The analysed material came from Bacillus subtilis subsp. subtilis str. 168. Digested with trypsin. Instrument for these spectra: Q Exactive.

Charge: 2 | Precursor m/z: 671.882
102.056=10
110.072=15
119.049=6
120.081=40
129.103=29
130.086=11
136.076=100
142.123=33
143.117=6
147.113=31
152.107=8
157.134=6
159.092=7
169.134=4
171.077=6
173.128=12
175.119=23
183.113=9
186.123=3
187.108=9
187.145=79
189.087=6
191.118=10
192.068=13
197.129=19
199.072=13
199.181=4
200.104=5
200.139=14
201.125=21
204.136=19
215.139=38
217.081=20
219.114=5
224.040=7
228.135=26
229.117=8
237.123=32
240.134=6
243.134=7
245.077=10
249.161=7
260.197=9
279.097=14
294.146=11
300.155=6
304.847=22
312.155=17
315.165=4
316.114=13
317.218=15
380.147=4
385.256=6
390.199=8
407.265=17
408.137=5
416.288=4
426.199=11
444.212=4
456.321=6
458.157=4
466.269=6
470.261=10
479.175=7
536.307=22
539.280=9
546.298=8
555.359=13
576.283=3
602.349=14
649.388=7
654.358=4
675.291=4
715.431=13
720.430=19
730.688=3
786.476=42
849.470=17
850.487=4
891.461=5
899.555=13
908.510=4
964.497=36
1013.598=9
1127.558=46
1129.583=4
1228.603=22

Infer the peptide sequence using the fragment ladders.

The precursor has m/z 671.882 and charge 2+, which gives a neutral mass of 1341.749 Da.

With water plus a proton (19.018) as the starting point, the y ladder from the C-terminus reads:
y1 147.113: +128.095 = K
y2 204.136: +57.023 = G
y3 317.218: +113.082 = L/I
y4 416.288: +99.070 = V
y(n) 602.349: +186.061 = a gap that may be W, or A + D, or E + G (this step gives no order)
y(n) 715.431: +113.082 = L/I
y(n) 786.476: +71.045 = A
y(n) 899.555: +113.079 = L/I
y(n) 1013.598: +114.043 = N
Last y -> MH+ (whole peptide): 329.16 = a gap, not read here

b ladder (N-terminus first), start = proton (1.007):
b2 217.081: +216.074 = a gap that may be C + L/I, or D + T, or E + S (this step gives no order)
b4 444.212: +227.131 = a gap that may be A + R, or L/I + N, or Q + V (this step gives no order)

Given the precursor mass, the b ion at 217.081 and the y ion at 1013.598 break bonds that are 113.09 apart: L/I

So far the sequence reads [216.074 Da]LNLAL[186.061 Da]VLGK, with masses in place of the unread parts. L stands for leucine or isoleucine, which have the same mass.

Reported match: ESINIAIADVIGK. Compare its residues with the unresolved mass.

216.074: ES, 216.075 by calculation
186.061: AD, 186.064 by calculation
Calculated mass 1341.750 Da; observed 1341.749 Da.

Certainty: 99%
Peak assignments:
102.056,a1
129.103,y1-H2O
130.086,y1-NH3
147.113,y1
186.123,y2-H2O
187.108,y2-NH3
189.087,a2
199.072,b2-H2O
204.136,y2
217.081,b2
300.155,internal IAD
312.155,b3-H2O
315.165,internal SIN
317.218,y3
416.288,y4
426.199,b4-H2O
444.212,b4
539.280,b5-H2O
602.349,y6
715.431,y7
786.476,y8
899.555,y9
1013.598,y10